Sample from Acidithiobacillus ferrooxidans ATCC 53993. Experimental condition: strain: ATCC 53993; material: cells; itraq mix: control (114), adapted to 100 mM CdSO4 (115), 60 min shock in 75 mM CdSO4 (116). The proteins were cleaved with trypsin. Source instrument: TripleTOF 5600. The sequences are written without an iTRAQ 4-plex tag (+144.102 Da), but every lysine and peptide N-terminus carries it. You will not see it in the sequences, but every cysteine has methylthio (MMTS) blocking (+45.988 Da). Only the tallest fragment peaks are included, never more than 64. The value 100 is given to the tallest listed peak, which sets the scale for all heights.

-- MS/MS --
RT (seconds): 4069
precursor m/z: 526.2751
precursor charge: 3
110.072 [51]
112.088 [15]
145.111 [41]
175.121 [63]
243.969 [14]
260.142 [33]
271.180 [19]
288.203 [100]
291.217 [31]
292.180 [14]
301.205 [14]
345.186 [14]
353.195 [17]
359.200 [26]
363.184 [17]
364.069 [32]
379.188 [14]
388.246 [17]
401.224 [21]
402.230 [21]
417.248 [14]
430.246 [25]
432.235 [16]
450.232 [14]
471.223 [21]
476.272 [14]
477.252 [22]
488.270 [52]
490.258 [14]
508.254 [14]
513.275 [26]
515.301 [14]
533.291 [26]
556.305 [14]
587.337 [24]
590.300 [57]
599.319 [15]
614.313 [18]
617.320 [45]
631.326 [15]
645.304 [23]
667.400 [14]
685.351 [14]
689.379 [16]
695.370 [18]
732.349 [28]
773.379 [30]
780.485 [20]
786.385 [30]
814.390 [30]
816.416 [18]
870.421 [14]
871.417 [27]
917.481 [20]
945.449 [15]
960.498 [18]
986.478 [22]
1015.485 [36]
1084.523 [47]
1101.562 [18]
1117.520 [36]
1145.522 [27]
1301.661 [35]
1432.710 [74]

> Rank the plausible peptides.
MSLGGVRDEAEIR - 99%

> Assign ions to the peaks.
y_1: 175.12
y_2: 288.20
y_3: 417.25
y_5: 617.32
y_6: 732.35
y_10: 1101.56
y_12: 1301.66
b_2: 363.18
b_3: 476.27
b_4: 533.29
b_5: 590.30
b_6: 689.38
b_8: 960.50
y_2-NH3: 271.18
y_5-H2O: 599.32
y_7-NH3: 871.42
y_10-NH3: 1084.52
immonium R-NH3: 112.09
tag ion: 145.11

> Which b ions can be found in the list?
b2, b3, b4, b5, b6 and b8.

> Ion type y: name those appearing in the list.
y1, y2, y3, y5, y6, y10 and y12.

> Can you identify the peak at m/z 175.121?
m/z 175.121 represents y_1, namely the last residue (R), charge 1+.